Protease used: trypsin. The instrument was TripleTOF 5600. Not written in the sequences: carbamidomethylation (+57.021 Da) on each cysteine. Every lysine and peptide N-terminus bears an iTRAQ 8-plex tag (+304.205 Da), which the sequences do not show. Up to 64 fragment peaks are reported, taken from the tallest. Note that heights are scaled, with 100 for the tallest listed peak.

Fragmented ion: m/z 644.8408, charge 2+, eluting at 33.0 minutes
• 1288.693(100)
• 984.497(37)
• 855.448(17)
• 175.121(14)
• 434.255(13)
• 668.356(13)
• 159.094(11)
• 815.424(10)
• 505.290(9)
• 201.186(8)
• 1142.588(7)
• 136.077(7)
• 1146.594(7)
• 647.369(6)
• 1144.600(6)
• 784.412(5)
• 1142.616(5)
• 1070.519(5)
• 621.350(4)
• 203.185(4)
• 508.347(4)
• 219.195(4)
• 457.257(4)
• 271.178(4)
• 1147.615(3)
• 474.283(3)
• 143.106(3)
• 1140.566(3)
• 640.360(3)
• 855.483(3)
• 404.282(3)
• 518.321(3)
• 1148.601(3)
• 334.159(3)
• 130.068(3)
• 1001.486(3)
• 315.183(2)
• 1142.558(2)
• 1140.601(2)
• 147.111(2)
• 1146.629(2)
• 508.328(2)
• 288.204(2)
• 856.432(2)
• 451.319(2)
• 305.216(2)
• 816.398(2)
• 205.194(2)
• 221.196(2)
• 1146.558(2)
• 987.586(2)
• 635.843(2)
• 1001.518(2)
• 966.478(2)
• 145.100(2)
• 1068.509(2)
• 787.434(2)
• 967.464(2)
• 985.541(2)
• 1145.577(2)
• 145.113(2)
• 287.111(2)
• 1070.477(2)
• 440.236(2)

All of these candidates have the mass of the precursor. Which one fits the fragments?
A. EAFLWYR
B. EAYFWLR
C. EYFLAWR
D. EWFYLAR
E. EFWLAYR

Option: B; peptide: EAYFWLR.

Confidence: confident
Fragment ions:
- 175.121: y1
- 288.204: y2
- 474.283: y3
- 621.350: y4
- 784.412: y5
- 855.448: y6
- 434.255: b1
- 505.290: b2
- 668.356: b3
- 815.424: b4
- 1001.518: b5
- 271.178: y2-17
- 457.257: y3-17
- 640.360: a3
- 787.434: a4
- 635.843: parent-18^2
- 1288.693: parent
- 136.077: imm. Y
- 159.094: imm. W